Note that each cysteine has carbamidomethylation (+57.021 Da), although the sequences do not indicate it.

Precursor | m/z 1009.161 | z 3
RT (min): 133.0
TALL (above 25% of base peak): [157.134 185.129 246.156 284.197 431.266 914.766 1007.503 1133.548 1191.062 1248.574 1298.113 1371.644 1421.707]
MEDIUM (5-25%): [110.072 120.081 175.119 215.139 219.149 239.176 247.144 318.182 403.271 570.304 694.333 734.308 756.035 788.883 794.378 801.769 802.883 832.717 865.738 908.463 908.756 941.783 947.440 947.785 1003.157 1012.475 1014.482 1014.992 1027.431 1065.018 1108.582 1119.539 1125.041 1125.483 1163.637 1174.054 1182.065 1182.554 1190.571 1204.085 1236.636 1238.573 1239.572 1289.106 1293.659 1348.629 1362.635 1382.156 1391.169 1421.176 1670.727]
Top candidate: ALVFVDN[+0.9840]HDNQRGHGAGGASILTFWDAR (very strong)
PTMs: deamidation on N7
Calculated monoisotopic mass: 3024.4591 Da
Intensity explained: 79%
Cleavages seen: 16 of 27
Neutral mass: 3024.461 Da
Residues the ladder does not order: A1-L2, N10-H14, G15-A16, G18-A19, S20-I21, L22-T23, F24-D26
What each peak is:
* 175.119 = y1
* 246.156 = y2
* 694.333 = y5
* 908.463 = y7
* 1108.582 = y9
* 1236.636 = y11
* 1293.659 = y12
* 1421.707 = y14
* 1007.503 = y19²⁺
* 1065.018 = y20²⁺
* 1133.548 = y21²⁺
* 1191.062 = y22²⁺
* 1248.574 = y23²⁺
* 1298.113 = y24²⁺
* 1371.644 = y25²⁺
* 914.766 = y25³⁺
* 1421.176 = y26²⁺
* 947.785 = y26³⁺
* 185.129 = b2
* 284.197 = b3
* 431.266 = b4
* 1012.475 = b9
* 802.883 = b14²⁺
* 1125.041 = y21-NH3²⁺
* 1182.065 = y22-H2O²⁺
* 1182.554 = y22-NH3²⁺
* 1239.572 = y23-H2O²⁺
* 1289.106 = y24-H2O²⁺
* 1362.635 = y25-H2O²⁺
* 1382.156 = b26-NH3²⁺
* 157.134 = a2
* 403.271 = a4
* 1003.157 = prec-H2O³⁺
* 215.139 = int(LT)
* 219.149 = int(VF-CO)
* 247.144 = int(VF)
* 110.072 = immonium H
* 120.081 = immonium F

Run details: Origin (species): Homo sapiens. The proteins were cleaved with trypsin. Ion dissociation was performed by HCD.